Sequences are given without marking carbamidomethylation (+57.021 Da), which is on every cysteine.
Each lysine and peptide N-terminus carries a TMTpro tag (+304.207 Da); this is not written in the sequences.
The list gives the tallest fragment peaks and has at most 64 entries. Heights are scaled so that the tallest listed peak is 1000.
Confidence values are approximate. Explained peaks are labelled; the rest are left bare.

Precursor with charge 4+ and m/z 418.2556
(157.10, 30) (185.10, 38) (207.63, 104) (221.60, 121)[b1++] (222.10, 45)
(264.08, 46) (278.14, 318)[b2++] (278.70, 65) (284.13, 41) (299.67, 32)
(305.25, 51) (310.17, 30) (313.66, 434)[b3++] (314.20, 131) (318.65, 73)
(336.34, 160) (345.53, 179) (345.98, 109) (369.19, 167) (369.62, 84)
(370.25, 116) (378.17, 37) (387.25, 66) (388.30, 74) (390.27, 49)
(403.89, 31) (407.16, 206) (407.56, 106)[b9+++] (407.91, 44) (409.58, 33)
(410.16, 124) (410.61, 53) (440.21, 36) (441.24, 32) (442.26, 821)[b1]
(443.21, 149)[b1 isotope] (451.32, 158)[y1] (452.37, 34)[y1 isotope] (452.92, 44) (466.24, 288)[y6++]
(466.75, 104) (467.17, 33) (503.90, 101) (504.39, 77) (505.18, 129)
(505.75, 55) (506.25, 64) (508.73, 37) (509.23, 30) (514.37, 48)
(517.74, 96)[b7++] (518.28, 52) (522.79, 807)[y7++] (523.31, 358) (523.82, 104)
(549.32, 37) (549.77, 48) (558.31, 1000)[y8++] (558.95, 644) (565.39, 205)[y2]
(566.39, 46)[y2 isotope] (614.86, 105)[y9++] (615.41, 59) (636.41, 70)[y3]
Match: HIALGTHANK (near certain, 99%)
PTMs: only the fixed ones | Explained intensity: 53% | Cleavages seen: 7 of 9 | Protein match: Pyridine nucleotide-disulfide oxidoreductase (KY5_6203c, A0A291QHN6) | Residues: 297-306 | Taxon: Streptomyces formicae | Neutral mass: 1668.993 Da | Order not shown by the fragments: G5-H7

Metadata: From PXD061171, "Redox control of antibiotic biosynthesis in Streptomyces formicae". The sample originates from Streptomyces formicae. Sample conditions: material: whole-cell biomass; medium: SFM agar; time: 5 days growth. Proteins were proteolysed with trypsin. Spectra were recorded on Orbitrap Eclipse using CID fragmentation. Fragment m/z values are accurate only to about 0.5.